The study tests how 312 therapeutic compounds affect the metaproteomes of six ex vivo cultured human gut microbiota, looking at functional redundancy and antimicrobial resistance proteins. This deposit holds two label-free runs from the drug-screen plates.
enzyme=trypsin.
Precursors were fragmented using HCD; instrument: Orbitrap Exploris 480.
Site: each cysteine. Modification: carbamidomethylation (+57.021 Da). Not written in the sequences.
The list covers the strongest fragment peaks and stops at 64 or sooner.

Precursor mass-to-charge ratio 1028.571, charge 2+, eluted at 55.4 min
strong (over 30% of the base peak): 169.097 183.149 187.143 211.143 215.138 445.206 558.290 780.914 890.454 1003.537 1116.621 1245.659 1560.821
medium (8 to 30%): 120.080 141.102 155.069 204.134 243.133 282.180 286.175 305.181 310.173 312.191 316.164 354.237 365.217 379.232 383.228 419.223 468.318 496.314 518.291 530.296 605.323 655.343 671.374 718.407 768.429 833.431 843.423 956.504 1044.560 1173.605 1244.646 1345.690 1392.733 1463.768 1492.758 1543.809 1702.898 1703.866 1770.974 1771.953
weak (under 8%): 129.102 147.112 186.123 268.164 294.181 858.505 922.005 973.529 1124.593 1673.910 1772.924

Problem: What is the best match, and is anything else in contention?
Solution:
1. TLAPLPAFELIGDLSVNTGK | 99%

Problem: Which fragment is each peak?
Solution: 120.080 immonium F, 129.102 y1-H2O, 141.102 int AP-CO, 147.112 y1, 169.097 int AP, 183.149 int PL-CO, 186.123 y2-H2O, 187.143 a2, 204.134 y2, 211.143 int PL, 215.138 b2, 243.133 int EL, 268.164 b3-H2O, 282.180 int LAP, 286.175 b3, 305.181 y3, 316.164 int PAF, 365.217 b4-H2O, 379.232 int APLP, 383.228 b4, 419.223 y4, 445.206 int PAFE, 468.318 a5, 496.314 b5, 518.291 y5, 558.290 int PAFEL, 605.323 y6, 655.343 int PLPAFE, 671.374 int PAFELI, 718.407 y7, 780.914 y15++, 833.431 y8, 890.454 y9, 1003.537 y10, 1116.621 y11, 1245.659 y12, 1392.733 y13, 1463.768 y14, 1560.821 y15, 1673.910 y16

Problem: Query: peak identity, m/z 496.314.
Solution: It is b5 at m/z 496.314: the first 5 residues (TLAPL), charge 1+.

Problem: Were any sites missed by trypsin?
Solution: No.